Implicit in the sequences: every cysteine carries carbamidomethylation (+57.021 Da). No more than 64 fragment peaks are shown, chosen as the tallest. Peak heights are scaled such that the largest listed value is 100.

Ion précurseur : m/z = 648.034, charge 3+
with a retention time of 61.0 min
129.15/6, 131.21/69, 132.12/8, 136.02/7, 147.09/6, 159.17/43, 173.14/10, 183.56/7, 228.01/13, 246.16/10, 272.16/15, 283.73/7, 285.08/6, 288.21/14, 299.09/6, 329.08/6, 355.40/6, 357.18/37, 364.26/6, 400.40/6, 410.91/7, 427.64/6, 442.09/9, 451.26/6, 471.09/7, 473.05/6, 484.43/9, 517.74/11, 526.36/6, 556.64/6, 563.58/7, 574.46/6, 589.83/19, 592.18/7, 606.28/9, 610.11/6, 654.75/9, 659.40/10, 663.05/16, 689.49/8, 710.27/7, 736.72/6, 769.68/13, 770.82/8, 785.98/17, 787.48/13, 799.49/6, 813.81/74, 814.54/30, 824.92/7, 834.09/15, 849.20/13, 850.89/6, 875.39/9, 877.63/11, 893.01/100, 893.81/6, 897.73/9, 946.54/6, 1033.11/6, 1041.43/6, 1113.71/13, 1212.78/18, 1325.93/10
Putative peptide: SASASTIIVGDKNVELPIK (prob. 0.99)
Calculated mass: 1941.0783 Da
Share of listed intensity explained: 46%
Bonds covered: 8 of 18
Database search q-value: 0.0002
Organism: Methylorubrum extorquens
Peak identities:
- y1, 147.09
- y3, 357.18
- y8++, 471.09
- y11++, 606.28
- y12++, 663.05
- y15++, 813.81
- y16++, 849.20
- y17++, 893.01
- b2, 159.17
- b3, 246.16
- y1-H2O, 129.15
- b4-H2O, 299.09
- a2, 131.21

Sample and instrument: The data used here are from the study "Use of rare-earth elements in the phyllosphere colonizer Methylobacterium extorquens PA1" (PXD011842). The biological source of the sample is Methylorubrum extorquens PA1. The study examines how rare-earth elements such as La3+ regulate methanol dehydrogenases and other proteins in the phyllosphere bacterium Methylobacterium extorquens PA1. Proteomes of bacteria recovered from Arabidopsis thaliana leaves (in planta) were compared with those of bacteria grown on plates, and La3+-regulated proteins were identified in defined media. The proteins underwent trypsin digestion. Spectra were recorded on Orbitrap Fusion using HCD fragmentation. Fragment tolerance: 0.5 m/z.